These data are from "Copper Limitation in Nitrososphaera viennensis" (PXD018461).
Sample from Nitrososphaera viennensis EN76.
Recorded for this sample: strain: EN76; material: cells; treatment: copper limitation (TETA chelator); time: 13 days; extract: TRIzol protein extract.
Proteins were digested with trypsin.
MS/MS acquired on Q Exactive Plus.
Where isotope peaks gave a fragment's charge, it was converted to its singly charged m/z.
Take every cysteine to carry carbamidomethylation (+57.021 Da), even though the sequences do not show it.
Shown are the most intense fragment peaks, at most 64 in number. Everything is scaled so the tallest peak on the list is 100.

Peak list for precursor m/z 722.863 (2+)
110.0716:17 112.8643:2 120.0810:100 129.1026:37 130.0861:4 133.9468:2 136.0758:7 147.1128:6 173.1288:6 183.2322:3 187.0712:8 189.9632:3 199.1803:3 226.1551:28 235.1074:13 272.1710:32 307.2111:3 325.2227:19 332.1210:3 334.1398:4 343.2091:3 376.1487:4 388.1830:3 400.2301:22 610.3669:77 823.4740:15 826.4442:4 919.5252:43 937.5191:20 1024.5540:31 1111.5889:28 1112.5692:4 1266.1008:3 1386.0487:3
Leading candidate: ADFSSNVNPLGAPR - high
PTMs: none
Molecular formula: C62H97N19O21
Matched intensity: 64%
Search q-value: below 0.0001
From protein: Aminotransferase (NVIE_024330, A0A060HMI5)
Residues: 25-38
Species: Nitrososphaera viennensis
Stretches of unproven order: A1-D2, V7-N8, P9-L10, P13-R14
Ion assignments: 272.1710 = y2 | 343.2091 = y3 | 400.2301 = y4 | 610.3669 = y6 | 823.4740 = y8 | 937.5191 = y9 | 1024.5540 = y10 | 1111.5889 = y11 | 187.0712 = b2 | 334.1398 = b3 | 235.1074 = int. FS | 388.1830 = int. SSNV | 120.0810 = Imm-F